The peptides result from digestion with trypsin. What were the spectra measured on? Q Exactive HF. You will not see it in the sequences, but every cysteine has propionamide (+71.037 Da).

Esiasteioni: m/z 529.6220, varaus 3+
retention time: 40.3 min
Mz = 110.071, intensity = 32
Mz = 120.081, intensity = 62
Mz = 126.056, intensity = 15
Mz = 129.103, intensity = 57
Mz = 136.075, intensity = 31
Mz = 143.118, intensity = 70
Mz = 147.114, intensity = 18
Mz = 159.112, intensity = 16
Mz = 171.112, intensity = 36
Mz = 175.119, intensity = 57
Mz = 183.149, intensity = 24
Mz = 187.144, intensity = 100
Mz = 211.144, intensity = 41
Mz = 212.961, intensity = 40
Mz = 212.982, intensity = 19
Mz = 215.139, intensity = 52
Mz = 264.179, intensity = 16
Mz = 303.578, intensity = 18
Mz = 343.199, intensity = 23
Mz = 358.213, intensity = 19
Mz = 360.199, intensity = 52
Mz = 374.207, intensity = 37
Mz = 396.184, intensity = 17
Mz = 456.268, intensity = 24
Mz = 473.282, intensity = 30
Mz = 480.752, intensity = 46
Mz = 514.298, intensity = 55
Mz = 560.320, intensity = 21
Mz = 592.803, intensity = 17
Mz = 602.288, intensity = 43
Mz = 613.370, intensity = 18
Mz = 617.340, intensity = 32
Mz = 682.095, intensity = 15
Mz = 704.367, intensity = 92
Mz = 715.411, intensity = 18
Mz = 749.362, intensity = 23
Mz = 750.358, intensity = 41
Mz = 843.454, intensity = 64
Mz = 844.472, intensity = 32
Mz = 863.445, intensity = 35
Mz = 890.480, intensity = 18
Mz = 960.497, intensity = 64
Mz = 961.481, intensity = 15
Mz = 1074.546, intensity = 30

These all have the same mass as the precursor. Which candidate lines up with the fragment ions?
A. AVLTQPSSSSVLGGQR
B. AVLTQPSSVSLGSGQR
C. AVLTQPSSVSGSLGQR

C. b and y ions that find a matching peak: 5 for A, 7 for B and 9 for C.

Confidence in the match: firm
Annotated peaks: y1+ 175.119, y3+ 360.199, y4+ 473.282, y5+ 560.320, y6+ 617.340, y7+ 704.367, y9+ 890.480, y11+ 1074.546, b2+ 171.112, y12-H2O++ 592.803, a2+ 143.118, int LTQ 343.199